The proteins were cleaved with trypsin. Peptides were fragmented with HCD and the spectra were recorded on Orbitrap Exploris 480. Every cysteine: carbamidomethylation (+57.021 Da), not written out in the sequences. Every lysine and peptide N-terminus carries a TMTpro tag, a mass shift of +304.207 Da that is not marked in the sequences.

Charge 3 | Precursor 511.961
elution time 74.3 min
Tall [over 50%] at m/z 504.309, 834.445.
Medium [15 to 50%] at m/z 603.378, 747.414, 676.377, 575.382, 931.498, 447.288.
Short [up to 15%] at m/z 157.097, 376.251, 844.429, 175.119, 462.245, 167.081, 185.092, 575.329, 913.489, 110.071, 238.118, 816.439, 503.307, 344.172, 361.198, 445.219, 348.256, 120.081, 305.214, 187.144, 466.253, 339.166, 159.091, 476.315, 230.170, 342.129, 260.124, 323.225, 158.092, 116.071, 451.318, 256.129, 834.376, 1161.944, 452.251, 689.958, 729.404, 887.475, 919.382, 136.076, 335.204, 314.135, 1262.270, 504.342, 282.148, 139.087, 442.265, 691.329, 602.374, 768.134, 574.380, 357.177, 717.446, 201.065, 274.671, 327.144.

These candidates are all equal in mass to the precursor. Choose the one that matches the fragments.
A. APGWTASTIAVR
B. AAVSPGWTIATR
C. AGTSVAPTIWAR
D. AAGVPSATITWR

The peptide is AAGVPSATITWR (D). The b and y ions that match come to 2 for A, 4 for B, 2 for C and 13 for D.

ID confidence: 0.99
Marked peaks:
- 157.097: internal-GV
- 158.092: y1-NH3
- 159.091: Imm-W
- 167.081: internal-PS-H2O
- 175.119: y1
- 185.092: internal-PS
- 238.118: internal-PSA-H2O
- 256.129: internal-PSA
- 260.124: internal-SAT
- 305.214: cleaved tag
- 344.172: y2-NH3
- 348.256: a1
- 357.177: internal-PSAT
- 361.198: y2
- 376.251: b1
- 445.219: y3-NH3
- 447.288: b2
- 462.245: y3
- 466.253: y8++
- 476.315: a3
- 504.309: b3
- 575.329: y4
- 575.382: a4
- 603.378: b4
- 676.377: y5
- 729.404: y6-H2O
- 747.414: y6
- 816.439: y7-H2O
- 834.445: y7
- 913.489: y8-H2O
- 931.498: y8